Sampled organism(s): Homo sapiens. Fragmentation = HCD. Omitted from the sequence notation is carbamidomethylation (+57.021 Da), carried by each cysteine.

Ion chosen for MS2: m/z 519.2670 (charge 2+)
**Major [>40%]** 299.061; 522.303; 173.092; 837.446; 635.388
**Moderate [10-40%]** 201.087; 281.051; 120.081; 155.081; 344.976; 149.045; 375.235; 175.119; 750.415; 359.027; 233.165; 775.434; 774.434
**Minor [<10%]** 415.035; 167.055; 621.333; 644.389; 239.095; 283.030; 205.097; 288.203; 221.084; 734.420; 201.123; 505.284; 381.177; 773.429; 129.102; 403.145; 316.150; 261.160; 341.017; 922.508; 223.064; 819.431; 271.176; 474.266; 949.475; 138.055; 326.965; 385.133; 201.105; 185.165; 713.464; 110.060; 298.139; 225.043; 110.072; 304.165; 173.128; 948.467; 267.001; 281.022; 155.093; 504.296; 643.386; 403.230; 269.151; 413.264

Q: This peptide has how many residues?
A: 9 residues.

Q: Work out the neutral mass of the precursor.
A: Taking the proton mass 1.00728 off the m/z and then multiplying by 2 gives 1036.519 Da.

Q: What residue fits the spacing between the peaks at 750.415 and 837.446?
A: Spacing 87.031 -> serine (S), residue mass 87.032.

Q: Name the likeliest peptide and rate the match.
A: AESDIFSIR, probability 0.99

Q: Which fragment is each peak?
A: y(1) +R at 175.119; y(2) +I at 288.203; y(3) +S at 375.235; y(4) +F at 522.303; y(5) +I at 635.388; y(6) +D at 750.415; y(7) +S at 837.446; b(2) +AE at 201.087; b(4) +SD at 403.145; y(2)-NH3 at 271.176; y(4)-H2O at 504.296; y(7)-H2O at 819.431; b(4)-H2O at 385.133; a(2) at 173.092; int. SI-CO at 173.128; int. SI at 201.123; int. IF-CO at 233.165; int. IF at 261.160; int. SDI-H2O at 298.139; int. SDI at 316.150; imm F at 120.081

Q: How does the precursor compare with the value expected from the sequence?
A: The deviation from the calculated m/z of 519.2667 is +0.5 ppm.